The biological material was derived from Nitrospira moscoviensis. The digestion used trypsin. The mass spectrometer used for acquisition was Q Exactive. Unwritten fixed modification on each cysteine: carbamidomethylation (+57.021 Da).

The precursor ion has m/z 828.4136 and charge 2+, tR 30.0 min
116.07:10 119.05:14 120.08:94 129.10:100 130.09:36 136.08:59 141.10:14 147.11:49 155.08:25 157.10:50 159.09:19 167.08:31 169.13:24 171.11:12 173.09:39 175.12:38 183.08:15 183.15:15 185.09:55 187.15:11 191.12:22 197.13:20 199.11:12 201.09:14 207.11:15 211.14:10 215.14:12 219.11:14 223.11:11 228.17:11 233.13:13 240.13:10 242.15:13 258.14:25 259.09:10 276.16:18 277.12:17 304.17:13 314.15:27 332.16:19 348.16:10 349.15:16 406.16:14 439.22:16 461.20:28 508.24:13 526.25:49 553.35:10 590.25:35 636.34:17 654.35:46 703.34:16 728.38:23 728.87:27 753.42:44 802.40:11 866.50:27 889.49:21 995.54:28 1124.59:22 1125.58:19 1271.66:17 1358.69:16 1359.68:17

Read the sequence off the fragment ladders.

The precursor at m/z 828.4136 with charge 2+ has a neutral mass of 1654.813 Da.

y series, C-terminal residue first, counted from water plus a proton (19.018):
y1 147.11: +128.09 = K
y2 276.16: +129.05 = E
y3 439.22: +163.06 = Y
y4 526.25: +87.03 = S
y5 654.35: +128.10 = K
y6 753.42: +99.07 = V
y7 866.50: +113.08 = L/I
y8 995.54: +129.04 = E
y9 1124.59: +129.05 = E
y10 1271.66: +147.07 = F
y11 1358.69: +87.03 = S
Gap from the last y ion to MH+: 297.13 = an unresolved gap

Sequence with mass gaps: [297.13 Da]SFEELVKSYEK. Each L may be isoleucine.

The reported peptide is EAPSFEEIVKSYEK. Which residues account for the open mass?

297.13 = EAP (calculated 297.132)
Total: 1654.809 Da calculated, 1654.813 Da from the precursor.

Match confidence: 99%
Peak assignments:
- y1, 147.11
- y2, 276.16
- y3, 439.22
- y4, 526.25
- y5, 654.35
- y6, 753.42
- y7, 866.50
- y8, 995.54
- y9, 1124.59
- y10, 1271.66
- y10 2+, 636.34
- y11, 1358.69
- y12 2+, 728.38
- b2, 201.09
- y1-H2O, 129.10
- y1-NH3, 130.09
- y2-H2O, 258.14
- y4-H2O, 508.24
- b2-H2O, 183.08
- a2, 173.09
- PS-CO internal, 157.10
- PS-H2O internal, 167.08
- PS internal, 185.09
- VK internal, 228.17
- EE internal, 259.09
- FE internal, 277.12
- PSF-H2O internal, 314.15
- PSF internal, 332.16
- FEE internal, 406.16
- PSFE internal, 461.20
- PSFEE internal, 590.25
- PSFEEI internal, 703.34
- imm F, 120.08
- imm Y, 136.08
- y11 M+1, 1359.68